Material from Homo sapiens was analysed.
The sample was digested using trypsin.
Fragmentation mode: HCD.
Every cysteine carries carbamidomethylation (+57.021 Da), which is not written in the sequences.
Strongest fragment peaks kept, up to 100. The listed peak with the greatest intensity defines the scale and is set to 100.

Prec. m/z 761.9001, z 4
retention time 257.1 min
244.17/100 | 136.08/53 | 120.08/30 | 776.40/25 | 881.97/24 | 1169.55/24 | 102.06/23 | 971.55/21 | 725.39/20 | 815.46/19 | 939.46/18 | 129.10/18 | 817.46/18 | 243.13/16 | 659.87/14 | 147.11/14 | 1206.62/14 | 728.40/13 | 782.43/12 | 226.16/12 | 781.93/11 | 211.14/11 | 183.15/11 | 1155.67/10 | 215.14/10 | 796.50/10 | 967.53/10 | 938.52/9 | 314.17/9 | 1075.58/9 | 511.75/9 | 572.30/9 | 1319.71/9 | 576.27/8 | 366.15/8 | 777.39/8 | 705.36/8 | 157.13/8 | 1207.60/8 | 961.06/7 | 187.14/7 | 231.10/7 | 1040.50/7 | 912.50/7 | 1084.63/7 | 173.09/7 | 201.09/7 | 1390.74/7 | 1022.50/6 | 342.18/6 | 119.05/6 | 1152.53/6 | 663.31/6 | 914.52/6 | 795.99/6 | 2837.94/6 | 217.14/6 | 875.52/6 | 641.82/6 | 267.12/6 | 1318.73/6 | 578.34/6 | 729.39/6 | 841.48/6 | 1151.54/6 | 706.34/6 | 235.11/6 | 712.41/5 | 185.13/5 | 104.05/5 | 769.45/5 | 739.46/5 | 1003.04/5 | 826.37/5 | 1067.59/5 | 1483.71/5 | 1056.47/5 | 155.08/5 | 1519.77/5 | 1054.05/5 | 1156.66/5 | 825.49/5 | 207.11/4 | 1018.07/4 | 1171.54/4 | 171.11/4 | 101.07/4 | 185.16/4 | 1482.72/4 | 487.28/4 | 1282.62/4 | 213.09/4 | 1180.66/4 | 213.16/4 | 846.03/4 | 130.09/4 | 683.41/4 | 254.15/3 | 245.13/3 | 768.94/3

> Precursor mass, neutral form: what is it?
It comes to 3043.571 Da, via (m/z − 1.00728) × 4.

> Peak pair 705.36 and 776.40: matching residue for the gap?
Difference 71.04, in line with alanine (A) (residue mass 71.04).

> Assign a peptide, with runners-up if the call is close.
LPPFSYAYTELEAIMYALGVGASIKDPK, 0.95

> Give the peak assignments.
imm E	102.06
imm M	104.05
imm F	120.08
y1-H2O+	129.10
y1-NH3+	130.09
imm Y	136.08
y1+	147.11
internal AI-CO	157.13
internal LG	171.11
internal EA-CO	173.09
a2+	183.15
internal AI	185.13
internal EA	201.09
internal FS-CO	207.11
b2+	211.14
internal DP	213.09
internal EL-CO	215.14
internal IM-CO	217.14
y2-H2O+	226.16
internal TE	231.10
internal FS	235.11
internal EL	243.13
y2+	244.17
internal IM	245.13
internal LEA	314.17
internal PPF	342.18
internal MYA	366.15
y4+	487.28
y12++	578.34
y13++	659.87
internal PPFSYA	663.31
b6+	705.36
y14++	725.39
b7+	776.40
y15++	781.93
y15++ isotope	782.43
y8+	815.46
y16++	817.46
y17++	881.97
y18++	938.52
b8+	939.46
y10+	971.55
y19++	1003.04
b9-H2O+	1022.50
b9+	1040.50
y11+	1084.63
b10-H2O+	1151.54
y12+	1155.67
b10+	1169.55
b11+	1282.62
y13+	1318.73
b13+	1482.72